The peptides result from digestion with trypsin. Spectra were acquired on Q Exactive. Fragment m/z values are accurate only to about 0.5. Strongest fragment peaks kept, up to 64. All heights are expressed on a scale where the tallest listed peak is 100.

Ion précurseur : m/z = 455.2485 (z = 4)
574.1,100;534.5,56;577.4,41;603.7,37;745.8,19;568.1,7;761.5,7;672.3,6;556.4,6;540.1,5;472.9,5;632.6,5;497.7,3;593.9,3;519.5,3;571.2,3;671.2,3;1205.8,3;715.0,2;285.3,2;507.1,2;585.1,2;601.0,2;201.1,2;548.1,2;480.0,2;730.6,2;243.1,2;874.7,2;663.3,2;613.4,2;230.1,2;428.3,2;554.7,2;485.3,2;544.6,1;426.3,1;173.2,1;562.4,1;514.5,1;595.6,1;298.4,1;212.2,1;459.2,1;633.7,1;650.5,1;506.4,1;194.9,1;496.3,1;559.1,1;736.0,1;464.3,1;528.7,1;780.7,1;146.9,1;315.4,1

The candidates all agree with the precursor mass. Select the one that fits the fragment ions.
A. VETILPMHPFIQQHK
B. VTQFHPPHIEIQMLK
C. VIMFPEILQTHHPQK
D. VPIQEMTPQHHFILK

Answer: B
Per candidate, the matched b and y ions number 5 for A, 20 for B, 2 for C and 2 for D.

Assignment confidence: 0.99
Fragment assignments:
201.1: b2+
472.9: b8++
519.5: y4+
534.5: y13-H2O+++ or y13-NH3+++
540.1: y13+++
574.1: y14+++
585.1: b10-H2O++
593.9: b10++
603.7: y10++
632.6: y5+
633.7: y5+ 13C
672.3: y11++
745.8: y12++
761.5: y6+
1205.8: y10+